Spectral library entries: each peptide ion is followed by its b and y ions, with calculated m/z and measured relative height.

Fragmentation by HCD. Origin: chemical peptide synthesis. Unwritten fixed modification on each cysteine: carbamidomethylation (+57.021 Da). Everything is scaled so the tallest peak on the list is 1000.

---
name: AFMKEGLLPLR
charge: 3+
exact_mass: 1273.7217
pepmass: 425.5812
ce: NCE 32
mz: [175.119,193.132,219.113,288.203,350.153,385.256,463.295,498.340,528.815,607.291,611.424,664.312,668.445,777.396,797.488,925.583]
intensity: [290,180,90,120,10,1000,80,140,30,10,20,60,140,80,210,40]
assignment: ["y1","y3++","b2","y2","b3","y3","y8++","y4","y9++","b5","y5","b6","y6","b7","y7","y8"]

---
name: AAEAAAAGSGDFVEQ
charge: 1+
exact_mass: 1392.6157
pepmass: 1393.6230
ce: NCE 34
mz: [143.081,147.076,272.124,276.119,343.161,414.198,485.235,556.273,613.294,700.326,838.358,872.374]
intensity: [290,150,730,190,670,1000,1000,300,120,110,80,120]
assignment: ["b2","y1","b3","y2","b4","b5","b6","b7","b8","b9","y8","b11"]

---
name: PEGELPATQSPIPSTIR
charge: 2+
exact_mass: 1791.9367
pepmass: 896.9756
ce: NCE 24
mz: [175.119,227.103,284.124,288.203,389.251,413.167,476.283,526.251,573.336,623.304,634.354,690.896,694.341,783.472,783.928,795.388,848.449,870.504,923.447,998.563,1010.479,1099.611,1170.648,1220.616,1267.700,1380.785,1566.849,1618.832]
intensity: [50,120,80,20,20,290,20,820,400,30,150,90,80,200,60,70,30,250,110,120,80,100,50,160,1000,80,30,10]
assignment: ["y1","b2","b3","y2","y3","b4","y4","b5","y5","b6","y12++","y13++","b7","y7","y15++","b8","y16++","y8","b9","y9","b10","y10","y11","b12","y12","y13","y15","b16"]

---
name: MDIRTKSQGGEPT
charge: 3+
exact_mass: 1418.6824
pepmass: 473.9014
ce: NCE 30
mz: [120.066,217.118,247.075,360.159,373.205,402.198,416.721,480.750,509.261,516.260,537.772,602.293,617.308,644.828,650.819,745.403,832.435,960.493,1074.536]
intensity: [70,750,210,20,20,10,60,60,30,100,120,1000,50,30,110,90,20,20,20]
assignment: ["y1","y2","b2","b3","b6++","y8++","b7++","b8++","b9++","b4","b10++","b11++","b5","y12++","b12++","b6","b7","b8","b10"]